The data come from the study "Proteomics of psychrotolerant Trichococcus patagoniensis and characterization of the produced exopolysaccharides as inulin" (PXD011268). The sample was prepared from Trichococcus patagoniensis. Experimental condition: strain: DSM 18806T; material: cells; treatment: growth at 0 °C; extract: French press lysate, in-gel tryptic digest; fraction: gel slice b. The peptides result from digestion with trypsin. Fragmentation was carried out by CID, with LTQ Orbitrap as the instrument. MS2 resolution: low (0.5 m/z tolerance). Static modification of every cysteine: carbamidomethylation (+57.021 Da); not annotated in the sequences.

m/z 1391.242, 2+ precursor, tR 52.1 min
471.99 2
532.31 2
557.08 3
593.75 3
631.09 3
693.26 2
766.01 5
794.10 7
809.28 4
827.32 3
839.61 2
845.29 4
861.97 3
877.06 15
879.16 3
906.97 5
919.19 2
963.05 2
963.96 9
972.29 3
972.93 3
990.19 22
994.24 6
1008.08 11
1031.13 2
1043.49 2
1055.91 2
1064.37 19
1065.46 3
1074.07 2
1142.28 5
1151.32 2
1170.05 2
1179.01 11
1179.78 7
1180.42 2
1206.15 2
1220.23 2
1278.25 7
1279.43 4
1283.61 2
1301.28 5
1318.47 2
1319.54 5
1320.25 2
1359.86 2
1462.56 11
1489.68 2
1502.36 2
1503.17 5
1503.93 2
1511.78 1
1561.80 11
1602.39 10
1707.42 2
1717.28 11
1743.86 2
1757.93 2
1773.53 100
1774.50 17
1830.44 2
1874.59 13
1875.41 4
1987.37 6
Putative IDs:
#1 YPLADYALTPDVAIVDPQFVYSVPK (90%)
Elemental formula: C133H197N27O38 | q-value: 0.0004 | Neutral mass: 2780.469 Da | Order not fixed by the main ion series: Y1-A7, P10-D11, A13-I14, P17-K25
Annotation: {"766.01": "a(7)", "794.10": "b(7)", "879.16": "a(8)", "906.97": "b(8)", "990.19": "b(9)-18", "994.24": "y(18)^2", "1008.08": "b(9)", "1064.37": "y(9)", "1065.46": "y(9)+i", "1220.23": "b(11)", "1278.25": "y(11)", "1279.43": "y(11)+i", "1301.28": "b(12)-18", "1319.54": "b(12)", "1462.56": "y(13)", "1561.80": "y(14)", "1602.39": "b(15)", "1773.53": "y(16)", "1774.50": "y(16)+i", "1874.59": "y(17)", "1875.41": "y(17)+i"}